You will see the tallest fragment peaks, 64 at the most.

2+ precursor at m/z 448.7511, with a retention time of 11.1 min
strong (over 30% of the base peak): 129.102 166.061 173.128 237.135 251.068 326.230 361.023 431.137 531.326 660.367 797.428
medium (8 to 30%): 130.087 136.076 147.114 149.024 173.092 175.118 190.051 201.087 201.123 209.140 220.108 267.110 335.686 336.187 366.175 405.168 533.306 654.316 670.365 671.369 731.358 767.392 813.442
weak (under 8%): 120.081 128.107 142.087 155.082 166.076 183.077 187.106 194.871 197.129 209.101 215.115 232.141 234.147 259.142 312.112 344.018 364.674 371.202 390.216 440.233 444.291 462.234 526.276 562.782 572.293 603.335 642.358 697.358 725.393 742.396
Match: VHESVIGR
Probability: 99%
Next best: nothing close
PTMs: none | Formula: C38H65N13O12 | Calculated monoisotopic mass: 895.4876 Da | Precursor mass error: +0.1 ppm | Share of listed intensity explained: 32% | Backbone bonds with an ion: 6 of 7 | Taxon: Homo sapiens | Observed mass: 895.488 Da | Order taken from the database: V5-I6
Ion assignments:
175.118  y1
209.140  a2
215.115  y2-NH3
232.141  y2
237.135  b2
366.175  b3
390.216  y7-H2O(2+)
440.233  precursor-NH3(2+)
444.291  y4
531.326  y5
642.358  y6-H2O
660.367  y6
797.428  y7

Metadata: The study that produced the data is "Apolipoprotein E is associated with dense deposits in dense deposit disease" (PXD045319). Derived from Homo sapiens. Digestion: trypsin.